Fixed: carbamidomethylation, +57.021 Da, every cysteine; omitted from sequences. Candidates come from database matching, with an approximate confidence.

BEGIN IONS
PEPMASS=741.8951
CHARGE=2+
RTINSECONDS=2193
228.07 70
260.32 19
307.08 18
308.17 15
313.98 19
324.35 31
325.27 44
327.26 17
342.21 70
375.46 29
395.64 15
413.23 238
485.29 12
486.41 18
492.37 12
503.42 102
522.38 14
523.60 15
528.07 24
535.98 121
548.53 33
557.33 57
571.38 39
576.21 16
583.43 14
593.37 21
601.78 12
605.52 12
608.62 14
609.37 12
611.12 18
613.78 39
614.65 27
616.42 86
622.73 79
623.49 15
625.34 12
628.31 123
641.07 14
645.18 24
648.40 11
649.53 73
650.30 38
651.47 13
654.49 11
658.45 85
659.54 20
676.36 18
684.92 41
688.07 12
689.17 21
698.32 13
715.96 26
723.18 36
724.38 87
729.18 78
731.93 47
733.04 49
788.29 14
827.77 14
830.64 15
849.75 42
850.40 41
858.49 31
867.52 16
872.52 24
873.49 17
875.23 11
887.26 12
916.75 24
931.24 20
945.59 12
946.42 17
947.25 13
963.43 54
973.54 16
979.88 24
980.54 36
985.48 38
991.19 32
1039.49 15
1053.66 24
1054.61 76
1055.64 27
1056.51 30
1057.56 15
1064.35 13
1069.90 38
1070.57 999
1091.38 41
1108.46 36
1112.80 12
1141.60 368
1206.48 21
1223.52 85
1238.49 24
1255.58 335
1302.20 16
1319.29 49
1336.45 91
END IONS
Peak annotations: 1070.57 -> y9; 1141.60 -> y10; 1255.58 -> y11; 413.23 -> b4; 628.31 -> y11²⁺; 535.98 -> y9²⁺; 503.42 -> y4; 1336.45 -> b12; 616.42 -> y5; 1223.52 -> b11; 228.07 -> b2; 342.21 -> b3; 963.43 -> b9-NH3; 733.04 -> p-H2O²⁺; 325.27 -> b3-NH3; 1091.38 -> b10-NH3; 850.40 -> b8-NH3; 684.92 -> y12²⁺; 571.38 -> y10²⁺; 980.54 -> b9; 1108.46 -> b10; 324.35 -> b3-H2O; 858.49 -> y7; 1053.66 -> y9-NH3; 1206.48 -> b11-NH3
Proposed sequence: NLNAPDEIIQDIK
Probability: 0.99
Modifications: none | Calculated mass: 1481.7726 Da | Precursor error: +2.1 ppm | Bond coverage: 10 of 12 | Species: Acetobacterium wieringae | Observed mass: 1481.776 Da | Order taken from the database: P5-D6, E7-I8

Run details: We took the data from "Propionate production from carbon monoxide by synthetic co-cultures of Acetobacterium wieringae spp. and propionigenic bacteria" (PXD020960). Species in the dataset: Acetobacterium wieringae and Anaerotignum neopropionicum DSM 3847. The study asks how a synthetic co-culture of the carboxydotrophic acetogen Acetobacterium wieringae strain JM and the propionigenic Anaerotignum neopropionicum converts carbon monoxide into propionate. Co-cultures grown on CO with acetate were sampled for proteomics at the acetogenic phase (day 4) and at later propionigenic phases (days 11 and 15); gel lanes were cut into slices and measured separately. Sample details: strain: Acetobacterium wieringae strain JM + Anaerotignum neopropionicum DSM 3847; material: cell pellet; treatment: carbon monoxide with 20 mM acetate; medium: basal medium with 1 mM formate, 0.1 g/L yeast extract, 20 mM acetate, CO/N2/CO2 (50:30:20) headspace; time: day 15; extract: SDS lysate, in-gel trypsin digest; fraction: gel slice 1. Digestion enzyme: trypsin. The instrument was LTQ Orbitrap, and the fragmentation method was CID. Low-resolution MS/MS; allow 0.5 m/z on fragment masses.